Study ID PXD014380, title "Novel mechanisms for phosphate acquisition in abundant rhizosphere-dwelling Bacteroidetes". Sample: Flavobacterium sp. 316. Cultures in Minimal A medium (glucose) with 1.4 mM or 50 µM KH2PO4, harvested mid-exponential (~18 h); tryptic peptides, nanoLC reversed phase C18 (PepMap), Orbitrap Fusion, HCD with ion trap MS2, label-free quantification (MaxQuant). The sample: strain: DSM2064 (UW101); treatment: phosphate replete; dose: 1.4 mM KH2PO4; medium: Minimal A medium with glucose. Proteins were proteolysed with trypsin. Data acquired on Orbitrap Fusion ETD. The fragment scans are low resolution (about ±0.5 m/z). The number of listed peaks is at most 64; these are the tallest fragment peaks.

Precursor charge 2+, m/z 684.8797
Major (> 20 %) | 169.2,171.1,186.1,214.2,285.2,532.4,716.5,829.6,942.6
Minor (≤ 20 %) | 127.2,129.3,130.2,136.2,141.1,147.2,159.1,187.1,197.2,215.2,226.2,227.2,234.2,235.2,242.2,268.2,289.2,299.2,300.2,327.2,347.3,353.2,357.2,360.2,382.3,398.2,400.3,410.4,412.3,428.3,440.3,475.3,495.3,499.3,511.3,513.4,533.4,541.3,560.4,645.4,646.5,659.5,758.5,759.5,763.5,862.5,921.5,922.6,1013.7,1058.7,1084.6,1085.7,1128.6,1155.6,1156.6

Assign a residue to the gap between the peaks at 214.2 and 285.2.
The residue mass of alanine (A) is 71.0, which matches the gap of 71.0.

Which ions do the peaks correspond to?
147.2: y1; 234.2: y2; 347.3: y3; 475.3: y4; 532.4: y5; 645.4: y6; 758.5: y7; 921.5: y8; 1084.6: y9; 1155.6: y10; 214.2: b2; 285.2: b3; 197.2: b2-17; 268.2: b3-17; 186.1: a2; 136.2: imm. Y; 533.4: y5 isotope; 646.5: y6 isotope; 759.5: y7 isotope; 922.6: y8 isotope; 1156.6: y10 isotope

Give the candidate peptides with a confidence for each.
NVAYYIIGQISK
Conf.: 0.99
Other possibilities: none found

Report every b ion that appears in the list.
b2 and b3.

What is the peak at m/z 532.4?
At m/z 532.4: y5, corresponding to the last 5 residues (GQISK), charge 1+.

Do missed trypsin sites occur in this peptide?
No.

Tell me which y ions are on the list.
y1, y2, y3, y4, y5, y6, y7, y8, y9 and y10.